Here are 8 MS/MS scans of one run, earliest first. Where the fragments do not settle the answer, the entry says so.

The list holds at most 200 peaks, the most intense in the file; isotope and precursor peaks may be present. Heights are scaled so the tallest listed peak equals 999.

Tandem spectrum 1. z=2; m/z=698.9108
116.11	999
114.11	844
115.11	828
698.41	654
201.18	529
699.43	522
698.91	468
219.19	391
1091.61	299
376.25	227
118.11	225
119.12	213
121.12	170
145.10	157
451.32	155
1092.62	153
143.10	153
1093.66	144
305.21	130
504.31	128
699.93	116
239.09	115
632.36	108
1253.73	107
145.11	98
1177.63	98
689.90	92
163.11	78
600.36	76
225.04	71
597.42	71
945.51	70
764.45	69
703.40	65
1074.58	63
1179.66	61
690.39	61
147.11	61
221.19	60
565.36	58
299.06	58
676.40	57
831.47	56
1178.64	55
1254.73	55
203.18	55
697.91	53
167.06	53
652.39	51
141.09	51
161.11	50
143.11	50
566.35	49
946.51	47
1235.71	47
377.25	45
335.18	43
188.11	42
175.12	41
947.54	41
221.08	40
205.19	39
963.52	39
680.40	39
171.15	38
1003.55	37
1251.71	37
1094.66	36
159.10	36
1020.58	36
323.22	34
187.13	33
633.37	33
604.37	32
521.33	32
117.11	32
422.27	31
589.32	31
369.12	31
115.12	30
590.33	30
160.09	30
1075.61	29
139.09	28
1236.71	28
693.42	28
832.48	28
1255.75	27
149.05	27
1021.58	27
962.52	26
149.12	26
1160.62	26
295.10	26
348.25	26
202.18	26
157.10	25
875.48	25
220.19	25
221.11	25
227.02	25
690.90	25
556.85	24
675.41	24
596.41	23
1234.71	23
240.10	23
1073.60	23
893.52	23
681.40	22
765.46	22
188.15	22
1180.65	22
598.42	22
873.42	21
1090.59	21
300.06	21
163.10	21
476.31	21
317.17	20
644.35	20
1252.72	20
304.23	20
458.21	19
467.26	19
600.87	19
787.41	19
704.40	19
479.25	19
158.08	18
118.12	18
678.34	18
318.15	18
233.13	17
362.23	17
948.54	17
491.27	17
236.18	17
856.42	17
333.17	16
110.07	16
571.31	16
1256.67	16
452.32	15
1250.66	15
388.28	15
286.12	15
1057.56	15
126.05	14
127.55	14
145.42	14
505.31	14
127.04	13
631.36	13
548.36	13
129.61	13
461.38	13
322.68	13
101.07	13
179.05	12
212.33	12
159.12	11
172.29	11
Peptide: [iTRAQ8plex]-AQQAQNK[iTRAQ8plex] isolated at M+1, very strong, 99%
PTMs: an iTRAQ 8-plex tag on the N-terminus and an iTRAQ 8-plex tag on K7
Calculated monoisotopic mass: 1394.8091 Da
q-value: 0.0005
Protein's organism: Penaeus vannamei
Residues the ladder does not order: none
Annotation:
y1 451.32
y2 565.36
y3 693.42
y4 764.45
y6 1020.58
b1 376.25
b2 504.31
b3 632.36
b4 703.40
b5 831.47
b6 945.51
y3-H2O 675.41
y3-NH3 676.40
y5-NH3 875.48
y6-NH3 1003.55
a1 348.25
a2 476.31
a3 604.37
precursor-NH3(2+) 689.90
precursor(2+) 698.41
immonium Q 101.07
cleaved tag 305.21
reporter ion 114.11
reporter ion 115.11
reporter ion 115.12
reporter ion 116.11
reporter ion 117.11
reporter ion 118.11
reporter ion 118.12
reporter ion 119.12
reporter ion 121.12
b1 13C 377.25
y1 13C 452.32
b2 13C 505.31
b3 13C 633.37
precursor-NH3(2+) 13C 690.39
precursor(2+) 13C 698.91
y4 13C 765.46
b6 13C 946.51
y6 13C 1021.58

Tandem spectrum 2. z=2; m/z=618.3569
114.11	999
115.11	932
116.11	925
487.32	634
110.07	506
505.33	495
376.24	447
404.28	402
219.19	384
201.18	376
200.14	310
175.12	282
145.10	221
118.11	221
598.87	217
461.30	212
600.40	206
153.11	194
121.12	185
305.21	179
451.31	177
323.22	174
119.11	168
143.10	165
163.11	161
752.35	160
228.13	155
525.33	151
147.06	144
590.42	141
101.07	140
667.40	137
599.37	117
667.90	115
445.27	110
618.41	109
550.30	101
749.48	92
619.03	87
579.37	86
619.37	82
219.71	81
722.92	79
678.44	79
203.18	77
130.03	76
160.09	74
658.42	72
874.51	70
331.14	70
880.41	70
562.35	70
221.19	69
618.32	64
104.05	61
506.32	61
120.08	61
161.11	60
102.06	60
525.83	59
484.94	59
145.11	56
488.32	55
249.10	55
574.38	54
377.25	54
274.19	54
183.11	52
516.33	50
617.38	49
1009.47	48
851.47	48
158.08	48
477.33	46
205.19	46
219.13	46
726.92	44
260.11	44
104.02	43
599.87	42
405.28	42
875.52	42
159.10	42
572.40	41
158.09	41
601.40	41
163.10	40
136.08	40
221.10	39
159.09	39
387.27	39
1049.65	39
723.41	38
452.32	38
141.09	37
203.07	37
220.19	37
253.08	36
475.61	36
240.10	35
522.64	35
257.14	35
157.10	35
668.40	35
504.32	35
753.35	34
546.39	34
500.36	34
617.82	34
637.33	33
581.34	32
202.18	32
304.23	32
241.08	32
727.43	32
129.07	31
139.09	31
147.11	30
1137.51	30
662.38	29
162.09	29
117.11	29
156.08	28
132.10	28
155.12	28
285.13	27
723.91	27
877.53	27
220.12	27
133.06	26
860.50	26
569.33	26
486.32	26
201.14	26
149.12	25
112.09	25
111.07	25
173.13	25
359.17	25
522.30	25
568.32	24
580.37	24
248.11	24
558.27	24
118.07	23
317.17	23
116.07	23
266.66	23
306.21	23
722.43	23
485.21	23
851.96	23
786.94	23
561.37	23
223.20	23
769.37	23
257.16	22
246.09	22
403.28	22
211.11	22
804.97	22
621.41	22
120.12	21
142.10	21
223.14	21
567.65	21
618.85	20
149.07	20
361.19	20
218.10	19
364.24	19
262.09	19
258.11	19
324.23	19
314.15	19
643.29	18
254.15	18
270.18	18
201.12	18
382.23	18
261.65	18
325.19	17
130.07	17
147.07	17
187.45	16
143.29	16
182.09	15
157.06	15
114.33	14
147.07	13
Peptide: NIMQAVQK[iTRAQ8plex], strong, 90%
PTMs: an iTRAQ 8-plex tag on K8
Calculated monoisotopic mass: 1234.7010 Da
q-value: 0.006
Protein's organism: Penaeus vannamei
Residues the ladder does not order: N1-I2
Annotation:
y1 451.31
y2 579.37
y3 678.44
y4 749.48
y5 877.53
b2 228.13
b3 359.17
b5 558.27
y2-H2O 561.37
y2-NH3 562.35
y5-NH3 860.50
b2-NH3 211.11
a2 200.14
immonium Q 101.07
immonium M 104.05
cleaved tag 305.21
reporter ion 114.11
reporter ion 115.11
reporter ion 116.11
reporter ion 117.11
reporter ion 118.11
reporter ion 119.11
reporter ion 120.12
reporter ion 121.12
a2 13C 201.14
cleaved tag 13C 306.21
y1 13C 452.32
y2 13C 580.37

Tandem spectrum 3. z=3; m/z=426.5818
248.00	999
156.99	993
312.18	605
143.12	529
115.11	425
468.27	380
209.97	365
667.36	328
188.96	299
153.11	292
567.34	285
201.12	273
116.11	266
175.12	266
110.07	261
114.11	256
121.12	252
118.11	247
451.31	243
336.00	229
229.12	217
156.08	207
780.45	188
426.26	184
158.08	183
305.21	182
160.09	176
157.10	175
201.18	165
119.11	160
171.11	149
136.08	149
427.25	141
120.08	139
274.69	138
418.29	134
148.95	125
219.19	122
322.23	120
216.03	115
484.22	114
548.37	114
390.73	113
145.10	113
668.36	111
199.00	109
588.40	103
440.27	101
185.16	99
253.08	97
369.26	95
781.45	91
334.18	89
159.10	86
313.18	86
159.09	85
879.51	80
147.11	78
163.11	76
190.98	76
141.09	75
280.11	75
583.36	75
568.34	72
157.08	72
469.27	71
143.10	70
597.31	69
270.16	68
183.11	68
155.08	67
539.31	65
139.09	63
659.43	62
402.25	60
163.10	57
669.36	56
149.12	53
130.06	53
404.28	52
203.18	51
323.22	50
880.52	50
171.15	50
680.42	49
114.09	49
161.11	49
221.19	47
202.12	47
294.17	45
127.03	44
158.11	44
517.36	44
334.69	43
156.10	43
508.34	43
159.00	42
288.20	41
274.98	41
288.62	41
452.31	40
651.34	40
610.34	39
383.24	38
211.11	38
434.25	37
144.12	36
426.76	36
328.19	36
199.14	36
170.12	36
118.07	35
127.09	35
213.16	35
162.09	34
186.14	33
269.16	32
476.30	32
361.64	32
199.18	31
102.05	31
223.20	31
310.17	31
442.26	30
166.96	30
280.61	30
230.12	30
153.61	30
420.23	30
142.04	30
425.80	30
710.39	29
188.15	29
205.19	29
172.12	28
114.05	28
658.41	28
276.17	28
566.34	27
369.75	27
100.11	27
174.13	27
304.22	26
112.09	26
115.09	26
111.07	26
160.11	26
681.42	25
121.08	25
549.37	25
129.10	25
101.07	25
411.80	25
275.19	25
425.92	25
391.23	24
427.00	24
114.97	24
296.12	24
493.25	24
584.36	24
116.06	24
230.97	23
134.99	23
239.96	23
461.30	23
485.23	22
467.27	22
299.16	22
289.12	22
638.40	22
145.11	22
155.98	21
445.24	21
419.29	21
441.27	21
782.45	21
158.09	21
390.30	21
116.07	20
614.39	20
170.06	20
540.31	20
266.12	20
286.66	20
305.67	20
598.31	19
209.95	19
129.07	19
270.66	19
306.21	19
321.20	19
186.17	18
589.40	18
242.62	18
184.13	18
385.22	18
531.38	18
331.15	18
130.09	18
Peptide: [iTRAQ8plex]-FSQIVSRH, weak, 60%; something else, weak, 40%
Annotation:
y1 156.08
y2 312.18
b2 539.31
b3 667.36
b4 780.45
b5 879.51
y2-H2O 294.17
immonium Q 101.07
immonium H 110.07
immonium R-NH3 112.09
reporter ion 114.11
reporter ion 115.11
reporter ion 116.11
reporter ion 118.11
reporter ion 119.11
reporter ion 121.12
immonium H 13C 111.07
y2 13C 313.18
b3 13C 668.36
b3 13C2 669.36
b4 13C 781.45
b4 13C2 782.45
b5 13C 880.52

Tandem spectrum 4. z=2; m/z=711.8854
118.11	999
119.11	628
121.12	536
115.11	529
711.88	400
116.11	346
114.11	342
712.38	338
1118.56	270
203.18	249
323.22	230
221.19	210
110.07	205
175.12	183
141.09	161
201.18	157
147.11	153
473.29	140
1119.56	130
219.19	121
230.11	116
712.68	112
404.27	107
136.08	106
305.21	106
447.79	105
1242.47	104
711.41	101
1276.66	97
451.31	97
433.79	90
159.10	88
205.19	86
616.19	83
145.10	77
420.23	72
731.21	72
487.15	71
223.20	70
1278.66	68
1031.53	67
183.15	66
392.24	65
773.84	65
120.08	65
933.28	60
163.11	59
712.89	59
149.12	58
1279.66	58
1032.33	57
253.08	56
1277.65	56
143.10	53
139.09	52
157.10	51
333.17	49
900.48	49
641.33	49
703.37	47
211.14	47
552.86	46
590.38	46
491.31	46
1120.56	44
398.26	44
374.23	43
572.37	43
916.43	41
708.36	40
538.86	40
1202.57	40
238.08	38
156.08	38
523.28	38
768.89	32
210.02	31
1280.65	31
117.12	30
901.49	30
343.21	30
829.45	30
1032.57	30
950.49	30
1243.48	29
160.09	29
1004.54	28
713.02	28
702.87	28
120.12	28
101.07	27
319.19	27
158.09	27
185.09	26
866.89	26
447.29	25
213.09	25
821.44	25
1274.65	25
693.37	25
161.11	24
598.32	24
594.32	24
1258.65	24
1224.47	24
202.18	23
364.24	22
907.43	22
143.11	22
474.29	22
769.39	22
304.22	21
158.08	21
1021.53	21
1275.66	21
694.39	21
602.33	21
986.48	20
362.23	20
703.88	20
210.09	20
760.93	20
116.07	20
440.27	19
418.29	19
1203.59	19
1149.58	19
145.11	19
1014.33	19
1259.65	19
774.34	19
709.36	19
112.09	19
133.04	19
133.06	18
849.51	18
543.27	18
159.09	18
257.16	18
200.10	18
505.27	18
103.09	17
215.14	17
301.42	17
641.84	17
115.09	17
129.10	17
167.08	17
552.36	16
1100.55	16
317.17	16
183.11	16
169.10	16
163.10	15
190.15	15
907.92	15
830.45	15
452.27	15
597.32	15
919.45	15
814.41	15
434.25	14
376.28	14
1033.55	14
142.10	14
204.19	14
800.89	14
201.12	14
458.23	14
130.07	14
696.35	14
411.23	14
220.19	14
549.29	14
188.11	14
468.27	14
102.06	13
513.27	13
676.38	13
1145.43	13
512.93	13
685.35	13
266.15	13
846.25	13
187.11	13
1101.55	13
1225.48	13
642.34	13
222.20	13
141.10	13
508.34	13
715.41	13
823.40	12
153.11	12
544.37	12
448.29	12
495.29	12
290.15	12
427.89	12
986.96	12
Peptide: [iTRAQ8plex]-SMANLEAQVR, strong, 90%
PTMs: an iTRAQ 8-plex tag on the N-terminus
Calculated monoisotopic mass: 1421.7604 Da
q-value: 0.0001
Protein's organism: Penaeus vannamei
Residues the ladder does not order: none
Annotation:
y1 175.12
y4 473.29
y5 602.33
y6 715.41
y7 829.45
y8 900.48
y9 1031.53
b1 392.24
b2 523.28
b3 594.32
b4 708.36
b5 821.44
b6 950.49
b7 1021.53
b8 1149.58
y1-NH3 158.09
y2-NH3 257.16
b2-H2O 505.27
a1 364.24
a2 495.29
precursor-H2O(2+) 702.87
precursor-NH3(2+) 703.37
precursor(2+) 711.88
immonium Q 101.07
immonium E 102.06
immonium R-NH3 112.09
reporter ion 114.11
reporter ion 115.11
reporter ion 116.11
reporter ion 117.12
reporter ion 118.11
reporter ion 119.11
reporter ion 120.12
reporter ion 121.12
y4 13C 474.29
precursor-NH3(2+) 13C 703.88
b4 13C 709.36
precursor(2+) 13C 712.38
y7 13C 830.45
y8 13C 901.49

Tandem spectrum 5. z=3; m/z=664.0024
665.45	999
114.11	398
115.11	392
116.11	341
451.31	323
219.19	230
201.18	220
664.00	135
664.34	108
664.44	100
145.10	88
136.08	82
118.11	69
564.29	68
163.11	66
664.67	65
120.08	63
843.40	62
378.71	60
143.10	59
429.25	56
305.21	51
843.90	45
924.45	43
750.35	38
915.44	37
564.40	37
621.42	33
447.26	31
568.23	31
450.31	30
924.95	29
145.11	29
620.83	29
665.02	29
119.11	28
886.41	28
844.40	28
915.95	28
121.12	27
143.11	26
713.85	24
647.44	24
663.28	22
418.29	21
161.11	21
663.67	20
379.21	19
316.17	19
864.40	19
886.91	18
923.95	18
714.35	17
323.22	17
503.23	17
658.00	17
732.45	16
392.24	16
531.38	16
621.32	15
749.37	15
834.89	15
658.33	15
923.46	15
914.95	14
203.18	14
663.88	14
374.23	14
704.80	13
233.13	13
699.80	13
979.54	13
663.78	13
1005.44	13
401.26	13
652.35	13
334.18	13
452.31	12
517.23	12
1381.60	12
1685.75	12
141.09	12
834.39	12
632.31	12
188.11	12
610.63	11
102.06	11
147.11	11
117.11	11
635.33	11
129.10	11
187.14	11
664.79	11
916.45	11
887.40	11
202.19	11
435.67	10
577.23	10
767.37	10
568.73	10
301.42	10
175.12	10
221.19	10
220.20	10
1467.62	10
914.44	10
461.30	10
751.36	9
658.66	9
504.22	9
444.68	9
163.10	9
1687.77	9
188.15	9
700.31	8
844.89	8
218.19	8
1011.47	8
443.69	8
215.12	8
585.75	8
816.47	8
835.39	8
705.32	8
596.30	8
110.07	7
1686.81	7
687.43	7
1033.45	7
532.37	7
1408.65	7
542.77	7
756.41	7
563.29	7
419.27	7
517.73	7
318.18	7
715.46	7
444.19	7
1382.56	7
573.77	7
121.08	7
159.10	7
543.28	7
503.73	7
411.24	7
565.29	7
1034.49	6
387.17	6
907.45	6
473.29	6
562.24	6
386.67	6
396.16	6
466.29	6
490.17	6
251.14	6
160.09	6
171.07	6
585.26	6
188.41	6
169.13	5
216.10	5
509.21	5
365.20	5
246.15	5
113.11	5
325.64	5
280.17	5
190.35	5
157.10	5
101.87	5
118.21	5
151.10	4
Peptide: [iTRAQ8plex]-SGDADNFYETLK[iTRAQ8plex] plus a sodium ion in place of a proton (+21.982 Da), site not determined, strong, 90%
Protein's organism: Penaeus vannamei
Annotation:
y1 451.31
y2 564.40
y4 816.47
y5 979.54
y7(2+) 620.83
y9(2+) 713.85
b1 392.24
b3 564.29
b4 635.33
b5 750.35
b6 864.40
b7 1011.47
y3-H2O 647.44
precursor-H2O(3+) 658.00
precursor(3+) 664.00
immonium Y 136.08
reporter ion 113.11
reporter ion 114.11
reporter ion 115.11
reporter ion 116.11
reporter ion 117.11
reporter ion 118.11
reporter ion 119.11
reporter ion 121.12
y1 13C 452.31
precursor-H2O(3+) 13C 658.33
precursor-H2O(3+) 13C2 658.66
precursor(3+) 13C 664.34
precursor(3+) 13C2 664.67
y9(2+) 13C 714.35
b5 13C 751.36

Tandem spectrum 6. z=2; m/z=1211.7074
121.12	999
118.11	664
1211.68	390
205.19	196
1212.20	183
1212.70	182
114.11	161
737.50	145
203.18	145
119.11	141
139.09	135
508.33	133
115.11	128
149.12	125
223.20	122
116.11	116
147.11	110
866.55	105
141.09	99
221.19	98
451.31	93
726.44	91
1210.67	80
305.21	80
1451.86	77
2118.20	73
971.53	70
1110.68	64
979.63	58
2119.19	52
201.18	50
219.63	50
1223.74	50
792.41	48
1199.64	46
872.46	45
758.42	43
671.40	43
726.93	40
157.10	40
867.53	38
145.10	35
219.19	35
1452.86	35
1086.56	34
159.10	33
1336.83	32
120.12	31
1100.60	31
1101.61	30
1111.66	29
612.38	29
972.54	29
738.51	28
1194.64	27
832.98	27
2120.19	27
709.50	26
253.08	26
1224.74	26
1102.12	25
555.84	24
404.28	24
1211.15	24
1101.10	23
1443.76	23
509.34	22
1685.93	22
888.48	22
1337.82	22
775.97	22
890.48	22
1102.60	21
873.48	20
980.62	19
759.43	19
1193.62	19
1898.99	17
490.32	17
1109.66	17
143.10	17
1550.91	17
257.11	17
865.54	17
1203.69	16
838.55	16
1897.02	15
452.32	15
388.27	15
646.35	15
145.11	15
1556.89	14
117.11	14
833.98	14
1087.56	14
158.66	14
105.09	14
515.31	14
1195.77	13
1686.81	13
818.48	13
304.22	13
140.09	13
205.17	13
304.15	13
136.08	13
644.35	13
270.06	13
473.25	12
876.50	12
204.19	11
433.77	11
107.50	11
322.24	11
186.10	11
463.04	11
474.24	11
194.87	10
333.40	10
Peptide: [iTRAQ8plex]-K[iTRAQ8plex]EIMLLDVNSYGK[iTRAQ8plex], very strong, 99%
PTMs: an iTRAQ 8-plex tag on the N-terminus, an iTRAQ 8-plex tag on K1 and an iTRAQ 8-plex tag on K13
Calculated monoisotopic mass: 2421.4069 Da
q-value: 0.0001
Protein's organism: Penaeus vannamei
Residues the ladder does not order: none
Annotation:
y1 451.31
y2 508.33
y3 671.40
y4 758.42
y5 872.46
y6 971.53
y7 1086.56
y8 1199.64
y10 1443.76
y12 1685.93
b1 737.50
b2 866.55
b3 979.63
b4 1110.68
b5 1223.74
b6 1336.83
b7 1451.86
b7(2+) 726.44
b8 1550.91
b8(2+) 775.97
b9(2+) 832.98
b10(2+) 876.50
y2-H2O 490.32
b11-H2O 1897.02
a1 709.50
a2 838.55
immonium Y 136.08
reporter ion 114.11
reporter ion 115.11
reporter ion 116.11
reporter ion 117.11
reporter ion 118.11
reporter ion 119.11
reporter ion 120.12
reporter ion 121.12
y1 13C 452.32
y2 13C 509.34
b7(2+) 13C 726.93
b1 13C 738.51
y4 13C 759.43
y6 13C 972.54
y7 13C 1087.56
b5 13C 1224.74
b6 13C 1337.82
b7 13C 1452.86

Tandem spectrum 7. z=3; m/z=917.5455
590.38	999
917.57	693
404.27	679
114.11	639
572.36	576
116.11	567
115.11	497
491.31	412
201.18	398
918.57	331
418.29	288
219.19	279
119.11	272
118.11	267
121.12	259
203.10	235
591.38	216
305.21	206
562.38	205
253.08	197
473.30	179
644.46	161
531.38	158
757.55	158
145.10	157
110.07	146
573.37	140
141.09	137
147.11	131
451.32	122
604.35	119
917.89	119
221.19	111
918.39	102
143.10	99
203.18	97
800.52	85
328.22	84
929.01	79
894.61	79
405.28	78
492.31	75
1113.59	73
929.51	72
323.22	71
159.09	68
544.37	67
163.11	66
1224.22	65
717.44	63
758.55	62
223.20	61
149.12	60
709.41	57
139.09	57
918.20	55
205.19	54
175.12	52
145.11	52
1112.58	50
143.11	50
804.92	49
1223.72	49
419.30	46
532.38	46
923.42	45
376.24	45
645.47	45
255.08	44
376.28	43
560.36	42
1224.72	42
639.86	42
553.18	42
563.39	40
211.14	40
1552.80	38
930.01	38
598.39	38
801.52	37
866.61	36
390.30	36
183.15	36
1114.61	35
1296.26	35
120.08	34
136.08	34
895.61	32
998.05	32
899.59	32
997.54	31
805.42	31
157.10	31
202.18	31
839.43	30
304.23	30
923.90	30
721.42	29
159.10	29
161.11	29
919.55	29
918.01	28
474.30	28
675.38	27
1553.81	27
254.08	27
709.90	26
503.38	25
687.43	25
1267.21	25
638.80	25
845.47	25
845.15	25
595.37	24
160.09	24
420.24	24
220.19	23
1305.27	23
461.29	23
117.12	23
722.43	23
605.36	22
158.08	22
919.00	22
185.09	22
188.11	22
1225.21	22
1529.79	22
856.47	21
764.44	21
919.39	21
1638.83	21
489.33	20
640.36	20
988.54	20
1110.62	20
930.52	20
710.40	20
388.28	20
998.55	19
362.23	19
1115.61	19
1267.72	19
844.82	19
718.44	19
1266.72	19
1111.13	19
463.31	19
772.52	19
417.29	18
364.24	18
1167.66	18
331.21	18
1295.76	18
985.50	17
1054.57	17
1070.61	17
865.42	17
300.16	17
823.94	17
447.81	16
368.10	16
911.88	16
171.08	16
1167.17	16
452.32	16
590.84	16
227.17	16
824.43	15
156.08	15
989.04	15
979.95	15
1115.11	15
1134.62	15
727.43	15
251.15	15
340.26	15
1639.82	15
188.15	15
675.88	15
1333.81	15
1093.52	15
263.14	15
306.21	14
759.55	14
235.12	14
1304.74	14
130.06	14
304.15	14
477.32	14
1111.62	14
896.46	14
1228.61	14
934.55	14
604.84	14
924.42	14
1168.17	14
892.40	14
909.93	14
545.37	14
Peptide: [iTRAQ8plex]-LILLHPINDK[iTRAQ8plex]EEEFK[iTRAQ8plex], very strong, 99%
PTMs: an iTRAQ 8-plex tag on the N-terminus, an iTRAQ 8-plex tag on K10 and an iTRAQ 8-plex tag on K15
Calculated monoisotopic mass: 2749.6146 Da
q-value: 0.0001
Protein's organism: Penaeus vannamei
Residues the ladder does not order: P6-I7, N8-D9
Annotation:
y1 451.32
y2 598.39
y3 727.43
y4 856.47
y5 985.50
y6(2+) 709.41
y8(2+) 823.94
y10(2+) 929.01
y11(2+) 997.54
y13(2+) 1110.62
y14(2+) 1167.17
b1 418.29
b2 531.38
b3 644.46
b4 757.55
b5 894.61
b5(2+) 447.81
b9 1333.81
y4-NH3 839.43
y11-H2O(2+) 988.54
a1 390.30
a2 503.38
a5 866.61
precursor-NH3(3+) 911.88
immonium H 110.07
reporter ion 114.11
reporter ion 115.11
reporter ion 116.11
reporter ion 117.12
reporter ion 118.11
reporter ion 119.11
reporter ion 121.12
b1 13C 419.30
y1 13C 452.32
b2 13C 532.38
b3 13C 645.47
b4 13C 758.55
b4 13C2 759.55
b5 13C 895.61
y10(2+) 13C 929.51
y10(2+) 13C2 930.01
y10(2+) 13C3 930.52
y11-H2O(2+) 13C 989.04
y11(2+) 13C 998.05
y11(2+) 13C2 998.55
y13(2+) 13C 1111.13
y14(2+) 13C 1167.66
y14(2+) 13C2 1168.17

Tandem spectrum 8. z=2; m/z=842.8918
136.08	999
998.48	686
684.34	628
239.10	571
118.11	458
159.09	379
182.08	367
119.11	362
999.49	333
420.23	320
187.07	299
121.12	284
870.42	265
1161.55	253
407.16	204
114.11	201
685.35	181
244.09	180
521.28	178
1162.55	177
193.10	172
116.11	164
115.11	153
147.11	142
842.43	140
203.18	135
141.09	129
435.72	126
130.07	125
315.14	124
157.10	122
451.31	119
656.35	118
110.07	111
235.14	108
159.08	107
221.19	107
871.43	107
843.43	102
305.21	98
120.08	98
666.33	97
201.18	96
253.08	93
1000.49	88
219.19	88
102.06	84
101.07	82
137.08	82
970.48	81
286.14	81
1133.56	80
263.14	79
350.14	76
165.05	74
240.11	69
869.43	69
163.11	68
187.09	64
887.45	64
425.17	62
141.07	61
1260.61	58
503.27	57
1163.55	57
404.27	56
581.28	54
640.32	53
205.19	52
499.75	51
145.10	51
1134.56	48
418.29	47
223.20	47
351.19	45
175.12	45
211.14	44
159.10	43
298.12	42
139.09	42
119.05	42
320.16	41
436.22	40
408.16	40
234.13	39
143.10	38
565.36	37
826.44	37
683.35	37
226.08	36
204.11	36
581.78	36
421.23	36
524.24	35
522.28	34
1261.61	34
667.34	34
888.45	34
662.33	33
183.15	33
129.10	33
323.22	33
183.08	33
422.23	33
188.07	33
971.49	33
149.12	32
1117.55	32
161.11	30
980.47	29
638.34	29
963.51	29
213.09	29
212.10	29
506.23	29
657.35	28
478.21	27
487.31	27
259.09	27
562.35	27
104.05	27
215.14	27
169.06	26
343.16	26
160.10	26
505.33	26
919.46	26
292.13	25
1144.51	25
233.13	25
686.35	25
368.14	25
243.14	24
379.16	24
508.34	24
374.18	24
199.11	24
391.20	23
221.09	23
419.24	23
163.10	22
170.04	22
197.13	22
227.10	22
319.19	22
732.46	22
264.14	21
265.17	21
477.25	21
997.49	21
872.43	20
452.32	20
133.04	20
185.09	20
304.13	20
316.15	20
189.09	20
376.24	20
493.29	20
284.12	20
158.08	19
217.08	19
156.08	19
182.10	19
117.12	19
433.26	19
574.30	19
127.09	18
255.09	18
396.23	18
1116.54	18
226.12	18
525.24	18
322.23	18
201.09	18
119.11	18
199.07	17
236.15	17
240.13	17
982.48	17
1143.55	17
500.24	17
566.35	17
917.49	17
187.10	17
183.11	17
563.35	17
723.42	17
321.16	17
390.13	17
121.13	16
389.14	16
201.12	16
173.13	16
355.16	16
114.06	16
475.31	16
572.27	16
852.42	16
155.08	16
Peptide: [iTRAQ8plex]-DTYWQYVGEGY, very strong, 99%
PTMs: an iTRAQ 8-plex tag on the N-terminus
Calculated monoisotopic mass: 1683.7724 Da
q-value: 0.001
Residues the ladder does not order: none
Annotation:
y1 182.08
y2 239.10
y3 368.14
y4 425.17
y5 524.24
b1 420.23
b2 521.28
b3 684.34
b4 870.42
b5 998.48
b6 1161.55
b7 1260.61
y2-H2O 221.09
y3-H2O 350.14
y4-H2O 407.16
y5-H2O 506.23
b2-H2O 503.27
b3-H2O 666.33
b4-H2O 852.42
b5-H2O 980.47
b6-H2O 1143.55
b6-NH3 1144.51
a2 493.29
a3 656.35
a4 842.43
a5 970.48
a6 1133.56
internal-VG-CO 129.10
internal-VG 157.10
internal-GE-CO 159.08
internal-GE-H2O 169.06
internal-GE 187.07
internal-GEG-H2O 226.08
internal-YV-CO 235.14
internal-GEG 244.09
internal-YV 263.14
internal-VGE 286.14
internal-QY 292.13
internal-WQ 315.14
internal-YVG 320.16
internal-VGEG 343.16
internal-QYV 391.20
internal-YWQ 478.21
immonium Q 101.07
immonium E 102.06
immonium Y 136.08
immonium W 159.09
reporter ion 114.11
reporter ion 115.11
reporter ion 116.11
reporter ion 117.12
reporter ion 118.11
reporter ion 119.11
reporter ion 119.11
reporter ion 121.12
immonium Y 13C 137.08
immonium W 13C 160.10
y1 13C 183.08
internal-YV-CO 13C 236.15
y2 13C 240.11
internal-WQ 13C 316.15
internal-YVG 13C 321.16
y4-H2O 13C 408.16
b1 13C 421.23
b2 13C 522.28
y5 13C 525.24
a3 13C 657.35
b3-H2O 13C 667.34
b3 13C 685.35
b3 13C2 686.35
a4 13C 843.43
b4 13C 871.43
b4 13C2 872.43
a5 13C 971.49
b5 13C 999.49
b5 13C2 1000.49
a6 13C 1134.56
b6 13C 1162.55
b6 13C2 1163.55
b7 13C 1261.61

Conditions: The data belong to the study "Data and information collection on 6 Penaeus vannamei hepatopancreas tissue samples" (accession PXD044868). This one is from Penaeus vannamei. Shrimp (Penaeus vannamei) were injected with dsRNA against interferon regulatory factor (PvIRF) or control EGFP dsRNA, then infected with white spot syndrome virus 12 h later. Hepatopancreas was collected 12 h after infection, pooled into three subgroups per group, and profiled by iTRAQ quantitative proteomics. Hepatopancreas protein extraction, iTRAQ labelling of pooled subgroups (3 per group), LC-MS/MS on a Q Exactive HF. Recorded for this sample: material: hepatopancreas; treatment: white spot syndrome virus infection; time: 12 h post infection. The protease used was trypsin. The spectra were recorded on Q Exactive HF.